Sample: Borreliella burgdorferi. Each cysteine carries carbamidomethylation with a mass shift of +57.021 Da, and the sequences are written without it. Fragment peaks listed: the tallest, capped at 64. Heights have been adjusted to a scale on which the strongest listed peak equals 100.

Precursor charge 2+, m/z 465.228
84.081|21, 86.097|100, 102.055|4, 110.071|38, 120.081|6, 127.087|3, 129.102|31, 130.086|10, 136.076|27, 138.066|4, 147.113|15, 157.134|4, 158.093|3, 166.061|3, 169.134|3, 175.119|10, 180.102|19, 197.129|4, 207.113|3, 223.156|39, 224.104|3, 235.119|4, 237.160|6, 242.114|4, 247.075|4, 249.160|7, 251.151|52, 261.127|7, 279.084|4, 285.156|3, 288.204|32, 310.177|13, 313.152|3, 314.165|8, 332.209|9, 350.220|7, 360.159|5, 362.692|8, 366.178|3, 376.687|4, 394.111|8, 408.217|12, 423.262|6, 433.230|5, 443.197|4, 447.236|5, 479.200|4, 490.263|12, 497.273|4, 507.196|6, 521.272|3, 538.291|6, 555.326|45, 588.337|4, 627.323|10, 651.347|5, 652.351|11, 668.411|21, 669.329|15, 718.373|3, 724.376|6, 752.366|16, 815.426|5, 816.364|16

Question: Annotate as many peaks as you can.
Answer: 147.11: y1 +K, 310.18: y2 +Y, 423.26: y3 +I, 538.29: y4 +D, 669.33: y5 +M, 816.36: y6 +M[Oxidation], 261.13: b2 +IM[Oxidation], 507.20: b4 +MD, 129.10: y1-H2O, 130.09: y1-NH3, 752.37: y6-CH4SO, 197.13: b2-CH4SO, 443.20: b4-CH4SO, 479.20: a4, 433.23: precursor-CH4SO++, 360.16: int. MDI, 394.11: int. M[Oxidation]MD, 84.08: imm K-NH3, 86.10: imm L/I, 136.08: imm Y

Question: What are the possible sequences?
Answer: IM[Oxidation]MDIYK
Certainty: 99%